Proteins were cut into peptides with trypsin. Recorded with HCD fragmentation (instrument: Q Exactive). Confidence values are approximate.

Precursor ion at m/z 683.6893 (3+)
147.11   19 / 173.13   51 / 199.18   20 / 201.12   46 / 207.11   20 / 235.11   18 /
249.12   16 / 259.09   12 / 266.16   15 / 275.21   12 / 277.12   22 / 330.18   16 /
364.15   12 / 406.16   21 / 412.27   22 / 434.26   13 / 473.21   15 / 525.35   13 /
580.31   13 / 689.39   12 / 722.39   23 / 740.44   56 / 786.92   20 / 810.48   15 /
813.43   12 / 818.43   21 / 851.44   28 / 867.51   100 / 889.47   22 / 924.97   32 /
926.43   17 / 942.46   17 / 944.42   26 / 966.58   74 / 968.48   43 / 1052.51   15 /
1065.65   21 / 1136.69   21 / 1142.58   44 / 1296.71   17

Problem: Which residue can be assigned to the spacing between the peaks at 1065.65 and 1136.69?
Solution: That is a gap of 71.04, so it matches alanine (A) (residue mass 71.04).

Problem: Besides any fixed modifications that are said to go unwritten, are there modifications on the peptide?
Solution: Modified: yes (carbamidomethylation on C7).

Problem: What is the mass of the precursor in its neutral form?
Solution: 2048.046 Da, i.e. (m/z − 1.00728) × 3.

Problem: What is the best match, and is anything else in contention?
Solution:
- ISFEEFC(cam)AVVGGLDIHKK: near certain

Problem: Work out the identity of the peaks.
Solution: y_1 147.11, a_2 173.13, b_2 201.12, internal SF-CO 207.11, internal SF 235.11, internal FE-CO 249.12, internal EE 259.09, internal HK 266.16, y_2 275.21, internal FE 277.12, b_3-H2O 330.18, internal SFE 364.15, internal FEE 406.16, y_3 412.27, y_8 2+ 434.26, y_4 525.35, y_13 2+ 722.39, y_14 2+ 786.92, y_7 810.48, y_15 2+ 851.44, y_8 867.51, y_16 2+ 924.97, y_9 966.58, y_10 1065.65, y_11 1136.69, y_12 1296.71